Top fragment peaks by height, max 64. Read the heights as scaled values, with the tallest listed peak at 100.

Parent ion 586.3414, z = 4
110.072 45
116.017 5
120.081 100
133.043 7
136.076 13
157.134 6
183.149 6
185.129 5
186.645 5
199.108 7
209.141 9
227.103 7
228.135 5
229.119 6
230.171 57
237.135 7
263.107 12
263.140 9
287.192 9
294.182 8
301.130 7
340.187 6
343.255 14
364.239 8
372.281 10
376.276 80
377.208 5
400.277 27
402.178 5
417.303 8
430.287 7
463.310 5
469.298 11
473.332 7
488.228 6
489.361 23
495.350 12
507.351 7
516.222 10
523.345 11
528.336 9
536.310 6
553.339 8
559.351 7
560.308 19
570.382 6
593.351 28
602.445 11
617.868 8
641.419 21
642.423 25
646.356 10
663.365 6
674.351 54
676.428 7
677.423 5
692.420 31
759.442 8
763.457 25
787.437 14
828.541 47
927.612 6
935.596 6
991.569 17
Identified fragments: {"Imm-H": 110.072, "Imm-C(cam)": 133.043, "Imm-Y": 136.076, "whole tag": 230.171, "b1+": 287.192, "internal PEL": 340.187, "a2+": 372.281, "y1+": 376.276, "b2+": 400.277, "internal TYH": 402.178, "y2+": 489.361, "internal NTYH": 516.222, "b3+": 560.308, "y3+": 602.445, "a4+": 646.356, "b4+": 674.351, "a5+": 759.442, "b5+": 787.437, "y5+": 828.541, "y6+": 927.612}
Sequence: (tmt)-GIC(cam)NLLNTYHVPELIK(tmt)
Confidence: secure
Molecular formula: C101[13C]8H178N24[15N]2O28S; Theoretical neutral mass: 2341.3234 Da; Precursor mass error: +5.6 ppm; Protein: Leucine-rich PPR motif-containing protein, mitochondrial (Lrpprc, Q6PB66)

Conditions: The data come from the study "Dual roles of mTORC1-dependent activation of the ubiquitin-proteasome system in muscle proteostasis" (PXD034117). Species sampled: Mus musculus. The sample: material: skeletal muscle. Digestion was done with trypsin. The peptides were measured on Q Exactive HF.